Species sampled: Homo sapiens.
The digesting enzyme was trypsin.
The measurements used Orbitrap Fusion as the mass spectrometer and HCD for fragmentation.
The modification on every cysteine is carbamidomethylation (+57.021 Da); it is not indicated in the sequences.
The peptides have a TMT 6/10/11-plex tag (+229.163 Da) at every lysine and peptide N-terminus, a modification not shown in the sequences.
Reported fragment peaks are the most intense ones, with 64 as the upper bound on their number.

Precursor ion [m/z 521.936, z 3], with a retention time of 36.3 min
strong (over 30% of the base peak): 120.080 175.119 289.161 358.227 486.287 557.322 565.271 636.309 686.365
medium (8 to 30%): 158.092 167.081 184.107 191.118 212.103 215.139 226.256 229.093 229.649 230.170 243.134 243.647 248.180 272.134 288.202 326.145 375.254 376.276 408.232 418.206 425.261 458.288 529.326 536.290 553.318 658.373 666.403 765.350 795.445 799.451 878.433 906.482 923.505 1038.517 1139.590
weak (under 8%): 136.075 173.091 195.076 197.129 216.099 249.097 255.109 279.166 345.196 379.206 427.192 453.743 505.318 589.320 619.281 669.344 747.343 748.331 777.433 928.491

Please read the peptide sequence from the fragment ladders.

The precursor sits at m/z 521.936 with charge 3+, so the neutral mass is 1562.786 Da.

Reading from the C-terminal end, the y series starts at water plus a proton (19.018):
y1 175.119: +156.101 = R
y2 289.161: +114.042 = N
y3 418.206: +129.045 = E
y4 565.271: +147.065 = F
y5 636.309: +71.038 = A
y6 765.350: +129.041 = E
y7 878.433: +113.083 = L/I
Between the last y ion and the whole peptide (MH+): 685.36 = a gap, not read here

From a start of one proton (1.007), the b ions read from the N-terminal end:
b1 358.227: +357.220 = Q with the terminal +229.16
b2 486.287: +128.060 = Q
b3 557.322: +71.035 = A
b4 686.365: +129.043 = E
b5 799.451: +113.086 = L/I
b6 928.491: +129.040 = E

The spectrum matches QQAELEAFENR, whose calculated mass is 1562.789 Da. These steps cannot tell L from I.

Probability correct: 99%
Assignments:
ion	m/z
F immonium	120.080
y1-17	158.092
y1	175.119
int EL-28	215.139
cleaved tag	230.170
int EL	243.134
y2-17	272.134
y2	289.161
b1	358.227
y3	418.206
a2	458.288
b2	486.287
a3	529.326
b3	557.322
y4	565.271
y5-17	619.281
y5	636.309
a4	658.373
b4-17	669.344
b4	686.365
y6-18	747.343
y6-17	748.331
y6	765.350
b5	799.451
y7	878.433
b6	928.491